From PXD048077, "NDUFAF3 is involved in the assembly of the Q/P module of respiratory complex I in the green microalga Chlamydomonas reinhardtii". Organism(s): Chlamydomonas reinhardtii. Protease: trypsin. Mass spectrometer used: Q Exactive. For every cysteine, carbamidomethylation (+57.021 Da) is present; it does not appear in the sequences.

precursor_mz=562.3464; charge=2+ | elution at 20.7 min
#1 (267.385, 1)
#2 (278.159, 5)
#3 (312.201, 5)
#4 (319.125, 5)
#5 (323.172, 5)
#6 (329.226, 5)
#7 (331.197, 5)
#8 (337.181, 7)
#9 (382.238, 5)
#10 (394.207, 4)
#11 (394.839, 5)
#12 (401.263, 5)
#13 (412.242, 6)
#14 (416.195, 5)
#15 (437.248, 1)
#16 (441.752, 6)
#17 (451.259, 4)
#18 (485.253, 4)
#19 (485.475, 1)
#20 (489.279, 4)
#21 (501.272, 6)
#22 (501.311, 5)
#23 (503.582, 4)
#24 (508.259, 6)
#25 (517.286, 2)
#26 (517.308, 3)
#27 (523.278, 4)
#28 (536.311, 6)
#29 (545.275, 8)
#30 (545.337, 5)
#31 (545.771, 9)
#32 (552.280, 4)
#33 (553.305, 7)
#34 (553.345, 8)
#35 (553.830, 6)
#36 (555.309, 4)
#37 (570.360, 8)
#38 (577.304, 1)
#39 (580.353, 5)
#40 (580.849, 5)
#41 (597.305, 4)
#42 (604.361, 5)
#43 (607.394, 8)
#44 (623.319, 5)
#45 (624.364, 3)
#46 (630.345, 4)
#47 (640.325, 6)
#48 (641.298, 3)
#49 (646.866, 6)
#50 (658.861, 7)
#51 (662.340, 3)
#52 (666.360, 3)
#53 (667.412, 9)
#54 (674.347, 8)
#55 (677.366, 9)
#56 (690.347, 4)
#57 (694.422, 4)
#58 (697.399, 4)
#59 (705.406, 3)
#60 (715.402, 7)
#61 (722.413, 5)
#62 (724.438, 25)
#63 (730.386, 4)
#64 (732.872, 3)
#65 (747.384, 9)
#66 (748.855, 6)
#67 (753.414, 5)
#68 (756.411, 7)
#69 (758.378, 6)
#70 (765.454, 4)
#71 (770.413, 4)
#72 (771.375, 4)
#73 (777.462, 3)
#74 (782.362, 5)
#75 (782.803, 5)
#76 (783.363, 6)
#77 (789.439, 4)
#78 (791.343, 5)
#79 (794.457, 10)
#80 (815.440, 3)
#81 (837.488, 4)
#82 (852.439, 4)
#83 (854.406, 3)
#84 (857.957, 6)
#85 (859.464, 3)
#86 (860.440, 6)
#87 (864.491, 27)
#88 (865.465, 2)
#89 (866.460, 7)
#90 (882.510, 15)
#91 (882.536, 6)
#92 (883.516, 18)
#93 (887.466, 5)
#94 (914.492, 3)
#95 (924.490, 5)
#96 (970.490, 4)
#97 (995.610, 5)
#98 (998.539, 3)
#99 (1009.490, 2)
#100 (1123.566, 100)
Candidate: KLSAGPPAAAKL
Posterior probability: 98%
Intensity explained: 20%
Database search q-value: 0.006
Taxon: Chlamydomonas reinhardtii
Precursor neutral mass: 1122.678 Da
Peaks accounted for: y6 (570.36), y7 (667.41), y8 (724.44), y10 (882.51), y10(2+) (441.75), b8 (722.41), b10 (864.49), y10-NH3 (865.47), b4-H2O (382.24), b6-H2O (536.31), b8-NH3 (705.41), a8 (694.42), p-H2O(2+) (553.35), p-NH3(2+) (553.83)